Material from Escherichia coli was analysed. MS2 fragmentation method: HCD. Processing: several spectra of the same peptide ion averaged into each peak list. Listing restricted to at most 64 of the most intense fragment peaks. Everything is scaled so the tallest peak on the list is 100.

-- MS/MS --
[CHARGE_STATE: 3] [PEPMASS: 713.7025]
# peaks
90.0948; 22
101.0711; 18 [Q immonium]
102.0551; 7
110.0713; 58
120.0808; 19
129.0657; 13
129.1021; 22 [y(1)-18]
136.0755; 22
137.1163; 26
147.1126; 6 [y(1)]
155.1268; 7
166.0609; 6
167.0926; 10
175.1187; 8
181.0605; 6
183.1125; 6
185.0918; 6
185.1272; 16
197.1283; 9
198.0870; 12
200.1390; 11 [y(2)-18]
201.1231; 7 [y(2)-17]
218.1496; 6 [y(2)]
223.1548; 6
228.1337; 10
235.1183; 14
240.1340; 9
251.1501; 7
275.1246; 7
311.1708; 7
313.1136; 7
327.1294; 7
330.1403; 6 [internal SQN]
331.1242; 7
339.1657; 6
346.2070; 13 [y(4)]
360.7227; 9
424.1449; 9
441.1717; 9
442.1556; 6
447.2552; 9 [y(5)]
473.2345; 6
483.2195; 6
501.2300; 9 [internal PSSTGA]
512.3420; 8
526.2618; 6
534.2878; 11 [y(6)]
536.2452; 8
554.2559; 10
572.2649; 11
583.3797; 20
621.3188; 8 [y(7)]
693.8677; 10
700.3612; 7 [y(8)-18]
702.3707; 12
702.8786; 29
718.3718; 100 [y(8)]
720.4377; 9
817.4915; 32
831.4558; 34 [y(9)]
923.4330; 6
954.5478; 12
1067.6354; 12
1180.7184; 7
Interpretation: DWRGGR[+10.0083]GASQNIIPSSTGAAK, fairly confident, 90%
Molecular formula: C83[13C]6H145N27[15N]4O30
Bond coverage: 8 of 20
Protein match: Glyceraldehyde-3-phosphate dehydrogenase A (gapA, P0A9B2)
Position in protein: 193-213
Taxon: Escherichia coli
Residues whose order the peaks leave open: D1-I12, G18-A19